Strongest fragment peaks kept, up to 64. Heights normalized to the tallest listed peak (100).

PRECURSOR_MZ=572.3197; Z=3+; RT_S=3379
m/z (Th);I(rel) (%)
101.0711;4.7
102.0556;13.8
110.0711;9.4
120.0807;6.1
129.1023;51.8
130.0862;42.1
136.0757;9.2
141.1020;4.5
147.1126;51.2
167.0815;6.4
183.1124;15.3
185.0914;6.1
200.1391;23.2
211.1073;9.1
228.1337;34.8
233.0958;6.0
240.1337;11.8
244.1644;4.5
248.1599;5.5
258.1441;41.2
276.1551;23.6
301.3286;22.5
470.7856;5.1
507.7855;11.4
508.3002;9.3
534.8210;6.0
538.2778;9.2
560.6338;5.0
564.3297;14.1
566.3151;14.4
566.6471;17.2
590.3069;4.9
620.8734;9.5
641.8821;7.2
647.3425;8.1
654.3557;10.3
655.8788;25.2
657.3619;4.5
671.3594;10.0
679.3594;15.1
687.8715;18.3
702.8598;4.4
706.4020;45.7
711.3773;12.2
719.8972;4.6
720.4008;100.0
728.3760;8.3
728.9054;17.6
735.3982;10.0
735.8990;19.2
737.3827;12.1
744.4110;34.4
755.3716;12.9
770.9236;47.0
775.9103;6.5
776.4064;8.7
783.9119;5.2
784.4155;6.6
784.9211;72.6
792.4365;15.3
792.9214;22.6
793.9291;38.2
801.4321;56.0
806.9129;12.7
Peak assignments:
101.0711	immonium Q
102.0556	immonium E
129.1023	y1-H2O
130.0862	y1-NH3
147.1126	y1
200.1391	a2
211.1073	b2-NH3
228.1337	b2
258.1441	y2-H2O
276.1551	y2
470.7856	b8^2+
534.8210	b9^2+
566.3151	precursor-H2O^3+
566.6471	precursor-NH3^3+
654.3557	b6-NH3
655.8788	b11^2+
679.3594	y11-NH3^2+
687.8715	y11^2+
720.4008	b12^2+
735.8990	y12-NH3^2+
744.4110	y12^2+
775.9103	b13-H2O^2+
776.4064	b13-NH3^2+
784.9211	b13^2+
792.9214	y13-NH3^2+
801.4321	y13^2+
Proposed peptide: LNLSSRIRQLEEEK - 0.98
PTMs: none | Chemical formula: C72H127N23O25 | Precursor error: -0.0 ppm | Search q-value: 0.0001 | From protein: Myosin-10 (Myh10, Q61879) | Protein's organism: Mus musculus | Order not fixed by the main ion series: S4-R8, L10-E11

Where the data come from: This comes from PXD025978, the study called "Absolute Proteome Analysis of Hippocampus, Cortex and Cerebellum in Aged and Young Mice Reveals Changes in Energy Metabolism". Organism of origin: Mus musculus. The protease here was trypsin. Fragmentation: HCD; instrument: Q Exactive HF.